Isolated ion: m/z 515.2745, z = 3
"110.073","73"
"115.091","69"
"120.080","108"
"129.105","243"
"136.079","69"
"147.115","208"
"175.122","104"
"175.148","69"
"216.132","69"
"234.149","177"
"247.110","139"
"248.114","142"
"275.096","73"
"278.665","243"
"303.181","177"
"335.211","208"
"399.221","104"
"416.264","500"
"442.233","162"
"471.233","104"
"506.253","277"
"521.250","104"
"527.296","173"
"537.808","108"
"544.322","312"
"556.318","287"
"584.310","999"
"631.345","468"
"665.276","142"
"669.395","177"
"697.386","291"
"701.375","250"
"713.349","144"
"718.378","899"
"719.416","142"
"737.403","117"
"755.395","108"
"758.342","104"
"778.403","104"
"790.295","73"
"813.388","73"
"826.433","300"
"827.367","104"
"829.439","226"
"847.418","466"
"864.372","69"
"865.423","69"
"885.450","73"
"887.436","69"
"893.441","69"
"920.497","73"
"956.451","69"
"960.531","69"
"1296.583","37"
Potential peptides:
  AADRGLIESSQLQR (very high)
Calculated mass: 1542.8114 Da; Matched intensity: 53%; Bond coverage: 10 of 13; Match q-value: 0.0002; Observed mass: 1542.802 Da; Order not fixed by the main ion series: D3-G5
Annotation:
y1: 175.122
y2: 303.181
y3: 416.264
b5: 471.233
y4-NH3: 527.296
y4: 544.322
a6: 556.318
b6: 584.310
y5: 631.345
b7: 697.386
y12++: 701.375
y6: 718.378
b8: 826.433
y7: 847.418

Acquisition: The sample derives from Cyprinus carpio. Conditions of this sample: material: skin mucus; treatment: non-exposed control; group: non-exposed control. Protein cleavage by trypsin. Spectra were acquired on TripleTOF 5600.